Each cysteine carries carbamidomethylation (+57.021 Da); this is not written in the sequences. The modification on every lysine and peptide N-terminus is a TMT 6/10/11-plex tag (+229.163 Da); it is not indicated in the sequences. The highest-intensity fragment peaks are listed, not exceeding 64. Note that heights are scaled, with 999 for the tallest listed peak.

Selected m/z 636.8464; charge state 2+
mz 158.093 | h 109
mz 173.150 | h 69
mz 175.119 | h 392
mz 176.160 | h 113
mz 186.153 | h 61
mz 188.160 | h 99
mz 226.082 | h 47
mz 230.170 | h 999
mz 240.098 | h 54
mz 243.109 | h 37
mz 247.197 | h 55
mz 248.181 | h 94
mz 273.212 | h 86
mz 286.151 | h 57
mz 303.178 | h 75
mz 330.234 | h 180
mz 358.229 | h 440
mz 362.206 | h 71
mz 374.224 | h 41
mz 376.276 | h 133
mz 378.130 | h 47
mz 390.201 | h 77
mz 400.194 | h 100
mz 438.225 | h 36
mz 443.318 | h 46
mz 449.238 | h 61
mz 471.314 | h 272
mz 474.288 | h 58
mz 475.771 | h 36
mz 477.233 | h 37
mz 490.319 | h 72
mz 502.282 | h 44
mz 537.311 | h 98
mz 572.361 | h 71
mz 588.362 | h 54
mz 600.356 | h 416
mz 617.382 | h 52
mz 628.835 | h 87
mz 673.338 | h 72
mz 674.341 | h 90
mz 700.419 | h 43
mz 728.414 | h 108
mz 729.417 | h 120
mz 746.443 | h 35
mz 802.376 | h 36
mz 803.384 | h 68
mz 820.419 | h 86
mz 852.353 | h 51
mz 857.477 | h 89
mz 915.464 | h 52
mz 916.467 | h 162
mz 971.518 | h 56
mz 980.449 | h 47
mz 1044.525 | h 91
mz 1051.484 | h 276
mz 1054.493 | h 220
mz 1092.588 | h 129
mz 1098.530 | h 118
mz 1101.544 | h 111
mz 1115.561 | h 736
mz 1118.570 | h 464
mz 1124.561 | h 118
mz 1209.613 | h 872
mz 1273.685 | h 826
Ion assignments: 158.093: y1-NH3, 175.119: y1, 230.170: cleaved tag, 286.151: y2-NH3, 303.178: y2, 330.234: a1, 358.229: b1, 400.194: y3-NH3, 443.318: a2, 471.314: b2, 572.361: a3, 600.356: b3, 673.338: y5, 700.419: a4, 728.414: b4, 802.376: y6, 915.464: y7
Best hit: QLEQQNQR
Estimated confidence: very strong
Modified residues: only the fixed ones
Calculated monoisotopic mass: 1271.6785 Da
Intensity explained: 35%
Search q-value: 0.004
Precursor neutral mass: 1271.678 Da
Stretches of unproven order: Q5-N6

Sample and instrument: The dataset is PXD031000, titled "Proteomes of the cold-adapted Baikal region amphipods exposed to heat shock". Conditions of this sample: organism: Eulimnogammarus cyaneus; material: whole body; mixed conditions: heat shock (24.6 °C, 24 h), control 6 °C before and after exposition, pooled reference. The digest was prepared with trypsin. Acquired on Q Exactive. Multiply charged fragments may be listed at their singly charged m/z, since the data were charge-deconvoluted.